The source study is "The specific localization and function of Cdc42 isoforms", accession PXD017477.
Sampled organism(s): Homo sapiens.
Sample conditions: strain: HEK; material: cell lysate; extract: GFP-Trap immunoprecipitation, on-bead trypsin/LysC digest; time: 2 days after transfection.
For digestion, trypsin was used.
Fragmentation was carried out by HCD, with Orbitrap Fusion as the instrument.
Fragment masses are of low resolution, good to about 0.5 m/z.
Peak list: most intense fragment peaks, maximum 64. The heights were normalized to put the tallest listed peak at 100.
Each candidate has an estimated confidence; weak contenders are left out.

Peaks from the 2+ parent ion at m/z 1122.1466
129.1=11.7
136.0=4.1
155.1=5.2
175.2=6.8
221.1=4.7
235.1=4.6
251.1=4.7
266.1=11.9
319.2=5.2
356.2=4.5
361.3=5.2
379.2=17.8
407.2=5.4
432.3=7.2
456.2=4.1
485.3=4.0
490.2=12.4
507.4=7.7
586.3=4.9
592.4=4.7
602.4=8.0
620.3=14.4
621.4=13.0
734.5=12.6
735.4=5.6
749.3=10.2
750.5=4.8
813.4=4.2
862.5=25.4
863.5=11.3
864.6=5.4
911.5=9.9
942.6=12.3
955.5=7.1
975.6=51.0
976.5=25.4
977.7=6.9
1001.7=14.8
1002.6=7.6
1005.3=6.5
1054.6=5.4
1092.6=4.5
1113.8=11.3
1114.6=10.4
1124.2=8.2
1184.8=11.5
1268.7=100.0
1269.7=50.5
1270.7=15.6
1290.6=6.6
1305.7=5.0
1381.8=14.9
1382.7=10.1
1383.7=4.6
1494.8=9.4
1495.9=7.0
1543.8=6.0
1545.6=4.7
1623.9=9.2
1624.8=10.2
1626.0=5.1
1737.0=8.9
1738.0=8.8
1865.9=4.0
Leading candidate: KIHQIELIPNDQLVAVISGR (99%)
Molecular formula: C100H171N29O29; Precursor mass error: -0.5 ppm; Share of listed intensity explained: 66%; Bond coverage: 12 of 19; Protein: Serine/threonine-protein kinase MRCK alpha (CDC42BPA, Q5VT25); Measured neutral mass: 2242.279 Da; Stretches of unproven order: K1-I2, N10-D11, Q12-V16, S18-G19
Fragment assignments: 175.2 y1, 319.2 y3, 432.3 y4, 942.6 y9, 586.3 y11 2+, 1268.7 y12, 1381.8 y13, 1494.8 y14, 1623.9 y15, 1737.0 y16, 1001.7 y18 2+, 379.2 b3, 507.4 b4, 620.3 b5, 749.3 b6, 862.5 b7, 975.6 b8, 361.3 b3-H2O, 490.2 b4-NH3, 1054.6 b9-H2O, 1624.8 b14-NH3, 592.4 a5, 750.5 b6 isotope, 863.5 b7 isotope, 976.5 b8 isotope, 1269.7 y12 isotope, 1382.7 y13 isotope, 1495.9 y14 isotope, 1626.0 b14-NH3 isotope, 1738.0 y16 isotope